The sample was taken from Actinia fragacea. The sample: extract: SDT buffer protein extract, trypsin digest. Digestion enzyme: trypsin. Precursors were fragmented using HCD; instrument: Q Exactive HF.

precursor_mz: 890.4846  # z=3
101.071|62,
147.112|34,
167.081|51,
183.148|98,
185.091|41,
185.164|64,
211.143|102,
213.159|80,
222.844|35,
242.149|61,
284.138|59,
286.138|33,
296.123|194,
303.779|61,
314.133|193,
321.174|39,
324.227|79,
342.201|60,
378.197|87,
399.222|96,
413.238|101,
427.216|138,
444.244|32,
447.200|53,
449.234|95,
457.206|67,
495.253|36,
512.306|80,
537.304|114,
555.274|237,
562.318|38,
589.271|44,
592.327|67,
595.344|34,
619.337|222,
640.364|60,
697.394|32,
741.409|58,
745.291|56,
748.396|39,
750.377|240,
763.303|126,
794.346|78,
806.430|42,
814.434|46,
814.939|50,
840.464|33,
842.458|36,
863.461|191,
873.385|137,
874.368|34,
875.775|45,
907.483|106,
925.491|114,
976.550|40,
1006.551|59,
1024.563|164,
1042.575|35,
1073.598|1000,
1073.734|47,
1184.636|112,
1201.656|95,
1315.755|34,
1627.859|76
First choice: VLEAVQTTTVPSEIQPLLMGLAGSSK
Chance of being right: 0.99
Modifications: none; Molecular formula: C117H201N29O39S; Calculated mass: 2668.4357 Da; Error: -1.4 ppm; Bond coverage: 19 of 25; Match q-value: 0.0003; Observed mass: 2668.432 Da
Marked peaks:
- 101.071: Q immonium
- 147.112: y1
- 167.081: int PS-H2O
- 183.148: int PL-CO
- 185.091: int PS
- 185.164: a2
- 211.143: int PL
- 213.159: b2
- 242.149: int IQ
- 296.123: int PSE-H2O
- 314.133: int PSE
- 321.174: y3
- 324.227: int PLL
- 342.201: b3
- 378.197: y4
- 399.222: int TTVP
- 413.238: b4
- 427.216: int PSEI
- 449.234: y5
- 512.306: b5
- 537.304: y11²⁺
- 555.274: int PSEIQ
- 562.318: y6
- 592.327: y12-H2O²⁺
- 619.337: y7
- 640.364: b6
- 741.409: b7
- 750.377: y8
- 814.434: y16²⁺
- 814.939: y16²⁺ 13C
- 842.458: b8
- 863.461: y9
- 925.491: b9-H2O
- 976.550: y10
- 1024.563: b10-H2O
- 1042.575: b10
- 1073.598: y11
- 1184.636: y12-NH3
- 1201.656: y12
- 1627.859: y16